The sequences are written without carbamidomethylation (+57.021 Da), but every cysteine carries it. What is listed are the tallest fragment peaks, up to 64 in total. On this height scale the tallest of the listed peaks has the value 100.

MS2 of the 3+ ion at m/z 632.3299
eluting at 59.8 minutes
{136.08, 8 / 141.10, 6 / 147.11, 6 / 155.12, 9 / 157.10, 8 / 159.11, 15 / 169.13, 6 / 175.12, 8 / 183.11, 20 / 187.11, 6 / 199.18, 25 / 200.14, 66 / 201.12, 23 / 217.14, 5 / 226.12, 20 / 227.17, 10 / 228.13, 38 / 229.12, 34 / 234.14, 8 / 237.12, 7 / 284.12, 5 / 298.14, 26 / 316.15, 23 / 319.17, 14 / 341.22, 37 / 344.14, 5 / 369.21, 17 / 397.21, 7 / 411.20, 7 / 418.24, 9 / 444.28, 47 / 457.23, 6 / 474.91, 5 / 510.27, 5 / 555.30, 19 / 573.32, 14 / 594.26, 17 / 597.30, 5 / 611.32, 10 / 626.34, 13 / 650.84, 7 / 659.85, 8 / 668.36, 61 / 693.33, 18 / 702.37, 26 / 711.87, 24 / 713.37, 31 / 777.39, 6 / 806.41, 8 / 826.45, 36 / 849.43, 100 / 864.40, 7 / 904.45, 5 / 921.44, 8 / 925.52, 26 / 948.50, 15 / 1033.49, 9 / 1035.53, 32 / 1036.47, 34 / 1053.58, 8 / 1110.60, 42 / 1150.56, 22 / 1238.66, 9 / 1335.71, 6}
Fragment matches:
m/z 175.12: y1+ +R
m/z 319.17: y3+ +SG
m/z 418.24: y4+ +V
m/z 555.30: y5+ +H
m/z 626.34: y6+ +A
m/z 713.37: y7+ +S
m/z 826.45: y8+ +L
m/z 925.52: y9+ +V
m/z 1053.58: y10+ +Q
m/z 1110.60: y11+ +G
m/z 1238.66: y12+ +Q
m/z 1335.71: y13+ +P
m/z 668.36: y13++
m/z 711.87: y14++ +S
m/z 777.39: y15++ +M
m/z 228.13: b2+ +NL
m/z 341.22: b3+ +L
m/z 611.32: y12-NH3++
m/z 659.85: y13-NH3++
m/z 200.14: a2+
m/z 159.11: internal VS-CO
m/z 183.11: internal LS-H2O
m/z 187.11: internal VS
m/z 199.18: internal LL-CO
m/z 201.12: internal LS
m/z 226.12: internal PQ
m/z 227.17: internal LL
m/z 411.20: internal PQGQ
m/z 510.27: internal PQGQV
Best match: NLLMSPQGQVLSAHVSGR picked at isotope +1
Probability: 0.65
Lower-ranked matches: N[Deamidated]LLMSPQGQVLSAHVSGR (0.25)
The extra dalton could be deamidation or an isotope peak.
Protein match: AP-2 complex subunit mu (AP2M1, Q96CW1); Residues: 182-199; Protein's organism: Homo sapiens; Observed mass: 1893.968 Da (M+1 peak)

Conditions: Species of origin: Homo sapiens. Fragmentation mode: HCD.